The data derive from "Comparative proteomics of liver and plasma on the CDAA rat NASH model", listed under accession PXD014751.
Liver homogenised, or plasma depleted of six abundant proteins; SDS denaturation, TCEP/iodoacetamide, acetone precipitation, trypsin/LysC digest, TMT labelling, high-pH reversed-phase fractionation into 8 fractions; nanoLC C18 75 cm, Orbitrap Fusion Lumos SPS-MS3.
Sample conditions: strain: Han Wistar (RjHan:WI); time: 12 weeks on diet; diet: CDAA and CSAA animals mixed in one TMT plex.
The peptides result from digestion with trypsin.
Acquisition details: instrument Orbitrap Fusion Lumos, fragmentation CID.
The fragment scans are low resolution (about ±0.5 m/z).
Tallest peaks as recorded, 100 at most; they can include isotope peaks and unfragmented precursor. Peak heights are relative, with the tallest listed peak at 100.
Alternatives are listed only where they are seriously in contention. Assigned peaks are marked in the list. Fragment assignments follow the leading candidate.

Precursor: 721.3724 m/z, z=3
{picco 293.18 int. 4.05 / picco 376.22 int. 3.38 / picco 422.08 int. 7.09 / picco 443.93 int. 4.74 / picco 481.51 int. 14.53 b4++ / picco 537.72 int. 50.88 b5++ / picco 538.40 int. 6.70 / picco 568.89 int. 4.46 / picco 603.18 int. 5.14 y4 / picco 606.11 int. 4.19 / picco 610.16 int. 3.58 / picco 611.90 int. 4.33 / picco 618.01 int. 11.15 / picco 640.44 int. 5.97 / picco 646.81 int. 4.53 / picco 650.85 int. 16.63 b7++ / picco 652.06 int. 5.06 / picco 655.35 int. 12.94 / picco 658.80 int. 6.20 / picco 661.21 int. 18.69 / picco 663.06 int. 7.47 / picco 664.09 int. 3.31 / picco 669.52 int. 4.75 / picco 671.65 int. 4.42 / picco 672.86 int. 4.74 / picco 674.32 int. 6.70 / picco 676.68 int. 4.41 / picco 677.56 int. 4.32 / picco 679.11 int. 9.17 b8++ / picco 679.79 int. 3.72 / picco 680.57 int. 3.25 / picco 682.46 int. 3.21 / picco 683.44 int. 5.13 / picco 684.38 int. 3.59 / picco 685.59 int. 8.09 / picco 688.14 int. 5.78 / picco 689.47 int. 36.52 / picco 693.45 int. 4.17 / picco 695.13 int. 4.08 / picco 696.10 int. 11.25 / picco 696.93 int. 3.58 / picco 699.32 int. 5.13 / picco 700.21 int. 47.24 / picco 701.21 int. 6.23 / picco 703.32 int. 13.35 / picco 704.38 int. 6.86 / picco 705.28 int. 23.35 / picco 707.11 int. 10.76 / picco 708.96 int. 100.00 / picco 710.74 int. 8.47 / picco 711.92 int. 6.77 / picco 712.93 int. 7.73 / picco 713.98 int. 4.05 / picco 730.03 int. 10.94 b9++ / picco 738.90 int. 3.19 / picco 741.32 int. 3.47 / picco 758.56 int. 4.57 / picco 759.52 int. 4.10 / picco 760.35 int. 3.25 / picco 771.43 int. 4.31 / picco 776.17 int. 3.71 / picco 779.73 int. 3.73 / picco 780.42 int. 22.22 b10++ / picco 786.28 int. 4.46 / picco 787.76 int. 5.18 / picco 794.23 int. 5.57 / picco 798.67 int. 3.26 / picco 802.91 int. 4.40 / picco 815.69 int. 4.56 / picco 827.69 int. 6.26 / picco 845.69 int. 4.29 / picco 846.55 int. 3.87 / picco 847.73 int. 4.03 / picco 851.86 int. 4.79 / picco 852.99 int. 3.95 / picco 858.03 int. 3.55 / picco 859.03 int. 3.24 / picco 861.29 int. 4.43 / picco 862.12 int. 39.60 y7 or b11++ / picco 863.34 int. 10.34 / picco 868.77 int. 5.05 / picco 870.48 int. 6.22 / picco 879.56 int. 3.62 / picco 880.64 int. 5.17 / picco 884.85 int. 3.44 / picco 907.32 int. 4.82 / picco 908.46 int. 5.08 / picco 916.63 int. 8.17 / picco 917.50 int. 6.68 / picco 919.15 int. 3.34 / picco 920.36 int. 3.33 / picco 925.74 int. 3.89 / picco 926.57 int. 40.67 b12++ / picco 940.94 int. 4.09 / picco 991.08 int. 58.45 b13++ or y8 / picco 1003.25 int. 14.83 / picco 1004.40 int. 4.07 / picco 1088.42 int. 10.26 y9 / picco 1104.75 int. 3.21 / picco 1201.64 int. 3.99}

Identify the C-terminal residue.
It is tyrosine (Y).

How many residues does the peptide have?
Peptide length = 14 residues.

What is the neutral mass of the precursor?
With 1.00728 as the proton mass, (m/z − 1.00728) × 3 = 2161.095 Da.

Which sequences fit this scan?
[+229.1629]-C[+57.0215]LTK[+229.1629]LPEGTTYEEY
Estimated confidence: 0.99
Close rivals: none close

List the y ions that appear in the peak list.
y4 and y9.

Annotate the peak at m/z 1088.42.
Identity of m/z 1088.42: y9 - the last 9 residues (PEGTTYEEY), charge 1+.

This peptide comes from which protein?
Serotransferrin (Tf, P12346), residues 656 to 669 (other genes whose proteins hold it: 1).

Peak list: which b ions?
b4, b5, b7, b8, b9, b10 and b12.